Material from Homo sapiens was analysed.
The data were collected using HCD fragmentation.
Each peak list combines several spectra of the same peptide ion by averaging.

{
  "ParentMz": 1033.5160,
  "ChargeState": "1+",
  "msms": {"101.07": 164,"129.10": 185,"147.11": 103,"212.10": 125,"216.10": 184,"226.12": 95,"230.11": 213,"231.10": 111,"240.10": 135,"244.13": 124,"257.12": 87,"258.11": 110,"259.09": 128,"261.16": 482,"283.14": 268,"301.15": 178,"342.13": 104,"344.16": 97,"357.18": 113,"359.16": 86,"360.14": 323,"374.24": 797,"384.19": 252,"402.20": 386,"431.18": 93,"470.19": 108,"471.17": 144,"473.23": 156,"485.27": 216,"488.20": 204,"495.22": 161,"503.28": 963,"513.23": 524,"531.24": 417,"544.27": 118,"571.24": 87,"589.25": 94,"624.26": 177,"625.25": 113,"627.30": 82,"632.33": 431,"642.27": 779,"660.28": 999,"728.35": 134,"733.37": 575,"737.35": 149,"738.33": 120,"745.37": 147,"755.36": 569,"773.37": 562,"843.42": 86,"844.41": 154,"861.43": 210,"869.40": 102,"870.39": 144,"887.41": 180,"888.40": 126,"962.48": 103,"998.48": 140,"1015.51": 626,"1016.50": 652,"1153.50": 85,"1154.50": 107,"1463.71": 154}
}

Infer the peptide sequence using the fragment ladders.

The precursor m/z of 1033.5160 at charge 1+ translates to a neutral mass of 1032.509 Da.

From the C-terminus, the y series, with water plus one proton (19.018) as its origin:
y1 147.11: +128.09 = K
y2 261.16: +114.05 = N
y3 374.24: +113.08 = L/I
y4 503.28: +129.04 = E
y5 632.33: +129.05 = E
y6 733.37: +101.04 = T
y7 861.43: +128.06 = Q
y8 962.48: +101.05 = T
Last y ion to whole peptide (MH+): 71.04 = A

From the N-terminus, the b series, with one proton (1.007) as its origin:
b? 301.15: +300.14 = a stretch that the mass alone does not identify
b? 402.20: +101.05 = T
b? 531.24: +129.04 = E
b? 660.28: +129.04 = E
b? 773.37: +113.09 = L/I
b? 887.41: +114.04 = N
From the last b ion up to MH+ less water: 128.10 = K

For the matched peptide, ATQTEELNK, the calculated mass is 1032.509 Da. Note that the steps do not separate L from I.

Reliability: firm
Fragment matches:
147.11	y1
261.16	y2
374.24	y3
503.28	y4
632.33	y5
733.37	y6
861.43	y7
962.48	y8
301.15	b3
402.20	b4
531.24	b5
660.28	b6
773.37	b7
887.41	b8
129.10	y1-H2O
485.27	y4-H2O
843.42	y7-H2O
844.41	y7-NH3
384.19	b4-H2O
513.23	b5-H2O
642.27	b6-H2O
755.36	b7-H2O
869.40	b8-H2O
870.39	b8-NH3
745.37	a7
1015.51	parent-H2O
1016.50	parent-NH3
212.10	TQ-H2O internal
230.11	TQ internal
231.10	TE internal
259.09	EE internal
342.13	TEE-H2O internal
357.18	ELN internal
359.16	QTE internal
360.14	TEE internal
473.23	TEEL internal
488.20	QTEE internal
101.07	Q immonium
888.40	b8 isotope